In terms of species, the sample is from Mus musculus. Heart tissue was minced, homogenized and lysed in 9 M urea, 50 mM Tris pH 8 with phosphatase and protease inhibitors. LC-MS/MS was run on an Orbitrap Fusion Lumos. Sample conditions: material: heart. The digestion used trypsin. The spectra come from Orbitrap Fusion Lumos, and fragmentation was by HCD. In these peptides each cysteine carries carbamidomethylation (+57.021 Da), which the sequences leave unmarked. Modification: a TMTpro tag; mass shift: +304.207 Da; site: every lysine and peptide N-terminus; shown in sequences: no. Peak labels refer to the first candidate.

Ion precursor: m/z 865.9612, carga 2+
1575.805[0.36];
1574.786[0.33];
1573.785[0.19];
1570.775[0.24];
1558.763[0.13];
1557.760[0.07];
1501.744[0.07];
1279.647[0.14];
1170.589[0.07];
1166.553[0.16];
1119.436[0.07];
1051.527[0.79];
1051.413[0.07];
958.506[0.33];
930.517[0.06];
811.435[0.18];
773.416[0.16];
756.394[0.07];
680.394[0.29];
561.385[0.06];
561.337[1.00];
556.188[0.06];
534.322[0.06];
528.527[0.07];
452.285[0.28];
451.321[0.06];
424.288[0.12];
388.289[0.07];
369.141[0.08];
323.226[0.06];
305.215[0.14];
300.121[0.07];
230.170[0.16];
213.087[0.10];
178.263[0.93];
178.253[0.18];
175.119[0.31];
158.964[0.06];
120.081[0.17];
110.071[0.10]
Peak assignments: 120.081 [Imm-F] | 175.119 [y1] | 213.087 [internal PD] | 300.121 [internal PDS] | 305.215 [tag ion] | 424.288 [a1] | 452.285 [b1] | 561.337 [y5] | 680.394 [b3] | 756.394 [y7-NH3] | 773.416 [y7] | 811.435 [b4] | 958.506 [b5] | 1051.527 [y9] | 1166.553 [y10] | 1170.589 [b7] | 1279.647 [y11]
Likeliest peptide: FIDMFPDSSLVR
Probability: 99%
Calculated mass: 1729.9034 Da | Matched intensity: 55% | Backbone bonds with an ion: 7 of 11 | Taxon: Mus musculus | Order not shown by the fragments: P6-D7, S8-V11